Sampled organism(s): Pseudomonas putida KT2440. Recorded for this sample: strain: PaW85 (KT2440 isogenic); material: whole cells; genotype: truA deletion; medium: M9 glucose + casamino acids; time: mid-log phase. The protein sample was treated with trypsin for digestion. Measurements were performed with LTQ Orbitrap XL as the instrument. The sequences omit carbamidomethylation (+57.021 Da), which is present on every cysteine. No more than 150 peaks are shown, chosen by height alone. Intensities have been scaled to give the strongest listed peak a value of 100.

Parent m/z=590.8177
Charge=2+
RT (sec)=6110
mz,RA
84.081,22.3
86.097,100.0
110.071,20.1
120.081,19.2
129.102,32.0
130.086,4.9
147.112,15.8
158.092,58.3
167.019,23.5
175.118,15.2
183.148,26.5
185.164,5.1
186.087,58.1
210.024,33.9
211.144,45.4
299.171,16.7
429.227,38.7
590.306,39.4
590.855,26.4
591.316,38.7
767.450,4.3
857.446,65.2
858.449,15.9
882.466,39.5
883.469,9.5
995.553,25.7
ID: NALDN(deam)GLHVVK [fair, 65%]
Matched peaks: 147.112 is y1 | 882.466 is y8 | 995.553 is y9 | 186.087 is b2 | 299.171 is b3 | 129.102 is y1-H2O | 130.086 is y1-NH3 | 158.092 is a2 | 84.081 is Imm-K-NH3 | 86.097 is Imm-L/I | 110.071 is Imm-H | 883.469 is y8 13C